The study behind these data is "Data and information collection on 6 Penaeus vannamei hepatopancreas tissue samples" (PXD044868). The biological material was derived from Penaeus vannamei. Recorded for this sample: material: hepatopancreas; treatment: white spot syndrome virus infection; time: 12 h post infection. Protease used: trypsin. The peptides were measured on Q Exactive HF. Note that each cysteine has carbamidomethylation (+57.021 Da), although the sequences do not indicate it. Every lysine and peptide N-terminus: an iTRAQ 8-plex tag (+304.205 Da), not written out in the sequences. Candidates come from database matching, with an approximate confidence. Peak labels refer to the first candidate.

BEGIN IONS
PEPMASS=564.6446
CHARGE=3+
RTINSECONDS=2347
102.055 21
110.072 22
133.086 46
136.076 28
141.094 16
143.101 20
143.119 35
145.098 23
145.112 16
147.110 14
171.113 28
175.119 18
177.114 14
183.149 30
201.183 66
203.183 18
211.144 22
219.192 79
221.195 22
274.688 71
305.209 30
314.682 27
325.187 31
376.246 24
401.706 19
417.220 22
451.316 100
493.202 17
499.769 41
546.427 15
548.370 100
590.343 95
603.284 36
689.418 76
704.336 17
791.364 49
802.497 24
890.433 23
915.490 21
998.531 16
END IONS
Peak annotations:
y1	175.119
y4	417.220
y6	603.284
y7	704.336
y8	791.364
y9	890.433
b1	376.246
b3	590.343
b4	689.418
b5	802.497
immonium E	102.055
Matches:
  AVDVIVSTGEGQGR, probability 99%
Mods: only the fixed ones | Molecular formula: C64[13C]7H122N21[15N]O25 | Calculated mass: 1690.9157 Da | Matched intensity: 29% | Backbone bonds with an ion: 9 of 13 | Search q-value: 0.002 | Source protein: Putative proliferation-associated protein 2G4 (C7M84_017621, A0A3R7QDZ5) | Protein positions: 222-235 | Neutral mass: 1690.912 Da | Order taken from the database: V2-D3, G9-E10, G11-G13